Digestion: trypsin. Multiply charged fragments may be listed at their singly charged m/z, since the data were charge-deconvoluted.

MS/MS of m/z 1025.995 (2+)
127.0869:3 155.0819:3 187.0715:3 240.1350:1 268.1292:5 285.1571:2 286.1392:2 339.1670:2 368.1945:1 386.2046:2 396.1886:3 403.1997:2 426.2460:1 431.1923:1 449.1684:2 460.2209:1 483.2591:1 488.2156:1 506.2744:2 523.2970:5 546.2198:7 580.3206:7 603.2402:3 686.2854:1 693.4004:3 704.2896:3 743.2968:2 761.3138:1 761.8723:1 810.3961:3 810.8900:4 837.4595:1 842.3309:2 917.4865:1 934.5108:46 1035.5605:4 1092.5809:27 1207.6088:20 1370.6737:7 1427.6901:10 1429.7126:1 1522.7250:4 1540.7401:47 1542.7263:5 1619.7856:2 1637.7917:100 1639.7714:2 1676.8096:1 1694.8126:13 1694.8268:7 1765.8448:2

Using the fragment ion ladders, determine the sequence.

The neutral mass is 2049.975 Da for the 2+ precursor at m/z 1025.995.

y series, reading in from the C-terminus, initial value water plus a proton (19.018):
y? 426.2460: +407.2282 = residues not identified by this step
y? 523.2970: +97.0510 = P
y? 580.3206: +57.0236 = G
y? 693.4004: +113.0798 = L/I
y? 837.4595: +144.0591 = a gap that fits G + S (order open)
y? 934.5108: +97.0513 = P
y? 1035.5605: +101.0497 = T
y? 1092.5809: +57.0204 = G
y? 1207.6088: +115.0279 = D
y? 1370.6737: +163.0649 = Y
y? 1427.6901: +57.0164 = G
y? 1540.7401: +113.0500 = P(+15.99)
y? 1637.7917: +97.0516 = P
y? 1694.8126: +57.0209 = G
y? 1765.8448: +71.0322 = A
Between the last y ion and the whole peptide (MH+): 285.14 = a gap that fits E + R, or V + W (order open)

Series: b; read from: N-terminus; start: a proton (1.007):
b? 187.0715: +186.0642 = a gap that fits W, or A + D, or E + G (order open)
b? 286.1392: +99.0677 = V

What the steps support is [gap 186.0642]VAGPP[Oxidation]GYDGTP[gap 144.0591]LGP[gap 407.2282]; they leave the rest open. Mass does not tell L from I, so L stands for either.

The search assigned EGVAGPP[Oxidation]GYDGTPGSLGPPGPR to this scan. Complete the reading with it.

EG weighs 186.064, for the gap of 186.0642.
GS weighs 144.053, for the gap of 144.0591.
PGPR weighs 407.228, for the gap of 407.2282.
Its calculated mass is 2049.976 Da, and the precursor gives 2049.975.

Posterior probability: 0.90
Ions assigned: 127.0869 is internal GP-CO, 155.0819 is internal GP, 187.0715 is b2, 268.1292 is b3-H2O, 285.1571 is internal GVAG, 286.1392 is b3, 339.1670 is b4-H2O, 396.1886 is b5-H2O, 426.2460 is y4, 431.1923 is internal PP[Oxidation]GY, 449.1684 is internal P[Oxidation]GYD, 506.2744 is y5-NH3, 523.2970 is y5, 546.2198 is internal PP[Oxidation]GYD, 580.3206 is y6, 603.2402 is internal PP[Oxidation]GYDG, 693.4004 is y7, 761.8723 is y16-H2O^2, 810.3961 is y17-H2O^2, 810.8900 is y17-NH3^2, 837.4595 is y9, 917.4865 is y10-NH3, 934.5108 is y10, 1035.5605 is y11, 1092.5809 is y12, 1207.6088 is y13, 1370.6737 is y14, 1427.6901 is y15, 1522.7250 is y16-H2O, 1540.7401 is y16, 1619.7856 is y17-H2O, 1637.7917 is y17, 1676.8096 is y18-H2O, 1694.8126 is y18, 1765.8448 is y19